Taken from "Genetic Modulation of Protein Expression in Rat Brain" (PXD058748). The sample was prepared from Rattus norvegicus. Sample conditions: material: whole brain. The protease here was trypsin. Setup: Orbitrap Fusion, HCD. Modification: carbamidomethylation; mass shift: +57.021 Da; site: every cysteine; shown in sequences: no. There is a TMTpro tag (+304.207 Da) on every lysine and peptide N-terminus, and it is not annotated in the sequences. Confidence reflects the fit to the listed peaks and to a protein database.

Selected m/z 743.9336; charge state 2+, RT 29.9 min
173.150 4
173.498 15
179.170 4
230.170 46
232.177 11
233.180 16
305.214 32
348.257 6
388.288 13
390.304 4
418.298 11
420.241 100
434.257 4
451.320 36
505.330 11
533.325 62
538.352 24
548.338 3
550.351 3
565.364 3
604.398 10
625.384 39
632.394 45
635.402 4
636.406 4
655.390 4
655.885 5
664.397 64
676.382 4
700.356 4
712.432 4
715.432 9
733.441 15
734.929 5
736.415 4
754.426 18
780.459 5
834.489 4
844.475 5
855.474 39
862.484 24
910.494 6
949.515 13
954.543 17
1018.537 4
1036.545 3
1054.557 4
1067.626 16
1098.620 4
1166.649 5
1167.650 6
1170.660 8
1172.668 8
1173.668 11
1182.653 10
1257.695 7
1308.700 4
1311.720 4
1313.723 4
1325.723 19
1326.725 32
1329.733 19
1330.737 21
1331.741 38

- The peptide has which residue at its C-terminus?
  Residue: lysine (K).

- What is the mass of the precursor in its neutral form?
  First m/z − 1.00728, then × 2: 1485.853 Da.

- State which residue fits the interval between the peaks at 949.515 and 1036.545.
  Peak-to-peak difference 87.030; matches serine (S), residue mass 87.032.

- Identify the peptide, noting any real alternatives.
  DIVTESSK [99%]

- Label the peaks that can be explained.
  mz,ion
305.214,intact tag
420.241,b1
451.320,y1
505.330,a2
533.325,b2
538.352,y2
604.398,a3
625.384,y3
632.394,b3
715.432,b4-H2O
733.441,b4
734.929,precursor-H2O++
736.415,y4-H2O
754.426,y4
834.489,a5
844.475,b5-H2O
855.474,y5
862.484,b5
949.515,b6
954.543,y6
1018.537,b7-H2O
1036.545,b7
1067.626,y7

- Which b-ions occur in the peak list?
  b1, b2, b3, b4, b5, b6 and b7.

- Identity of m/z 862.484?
  The ion observed at m/z 862.484 is b5. It represents the first 5 residues (DIVTE), charge 1+.

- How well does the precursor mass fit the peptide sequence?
  -0.6 ppm, based on a calculated m/z of 743.9341.

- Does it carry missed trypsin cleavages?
  Zero.